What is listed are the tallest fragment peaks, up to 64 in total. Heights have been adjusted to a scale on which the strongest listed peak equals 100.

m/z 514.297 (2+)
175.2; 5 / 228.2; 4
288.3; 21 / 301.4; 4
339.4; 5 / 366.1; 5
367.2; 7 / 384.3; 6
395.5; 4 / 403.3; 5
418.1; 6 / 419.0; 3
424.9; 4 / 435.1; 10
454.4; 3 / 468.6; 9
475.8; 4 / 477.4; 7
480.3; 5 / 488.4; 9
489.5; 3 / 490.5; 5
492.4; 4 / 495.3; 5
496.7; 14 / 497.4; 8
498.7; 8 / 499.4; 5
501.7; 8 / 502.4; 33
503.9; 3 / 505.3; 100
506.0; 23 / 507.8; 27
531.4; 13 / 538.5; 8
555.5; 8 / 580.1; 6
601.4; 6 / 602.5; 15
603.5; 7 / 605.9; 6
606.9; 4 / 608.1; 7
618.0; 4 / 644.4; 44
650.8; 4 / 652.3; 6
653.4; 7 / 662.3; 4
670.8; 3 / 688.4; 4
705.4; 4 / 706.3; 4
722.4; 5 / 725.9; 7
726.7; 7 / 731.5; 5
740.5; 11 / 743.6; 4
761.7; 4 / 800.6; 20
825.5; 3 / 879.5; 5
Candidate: INGVLQDLR
Confidence in the match: almost certain, 99%
Elemental formula: C44H78N14O14
Monoisotopic mass: 1026.5822 Da
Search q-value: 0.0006
Precursor neutral mass: 1026.579 Da
Residues whose order the peaks leave open: I1-N2
Fragment matches:
175.2; 5 "y1" / 228.2; 4 "b2"
288.3; 21 "y2" / 301.4; 4 "unassigned"
339.4; 5 "unassigned" / 366.1; 5 "unassigned"
367.2; 7 "b4-NH3" / 384.3; 6 "b4"
395.5; 4 "unassigned" / 403.3; 5 "y3"
418.1; 6 "unassigned" / 419.0; 3 "unassigned"
424.9; 4 "unassigned" / 435.1; 10 "unassigned"
454.4; 3 "unassigned" / 468.6; 9 "unassigned"
475.8; 4 "unassigned" / 477.4; 7 "unassigned"
480.3; 5 "b5-NH3" / 488.4; 9 "unassigned"
489.5; 3 "unassigned" / 490.5; 5 "unassigned"
492.4; 4 "unassigned" / 495.3; 5 "unassigned"
496.7; 14 "unassigned" / 497.4; 8 "b5"
498.7; 8 "unassigned" / 499.4; 5 "unassigned"
501.7; 8 "unassigned" / 502.4; 33 "unassigned"
503.9; 3 "unassigned" / 505.3; 100 "precursor-H2O++"
506.0; 23 "unassigned" / 507.8; 27 "unassigned"
531.4; 13 "y4" / 538.5; 8 "unassigned"
555.5; 8 "unassigned" / 580.1; 6 "unassigned"
601.4; 6 "unassigned" / 602.5; 15 "unassigned"
603.5; 7 "unassigned" / 605.9; 6 "unassigned"
606.9; 4 "unassigned" / 608.1; 7 "unassigned"
618.0; 4 "unassigned" / 644.4; 44 "y5"
650.8; 4 "unassigned" / 652.3; 6 "unassigned"
653.4; 7 "unassigned" / 662.3; 4 "unassigned"
670.8; 3 "unassigned" / 688.4; 4 "unassigned"
705.4; 4 "unassigned" / 706.3; 4 "unassigned"
722.4; 5 "b7-H2O" / 725.9; 7 "unassigned"
726.7; 7 "unassigned" / 731.5; 5 "unassigned"
740.5; 11 "b7" / 743.6; 4 "y6"
761.7; 4 "unassigned" / 800.6; 20 "y7"
825.5; 3 "a8" / 879.5; 5 "unassigned"

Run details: Taxon: Magallana gigas. Conditions of this sample: material: gill mitochondria. Proteins were proteolysed with trypsin. The fragmentation method was CID. The fragment scans are low resolution (about ±0.5 m/z).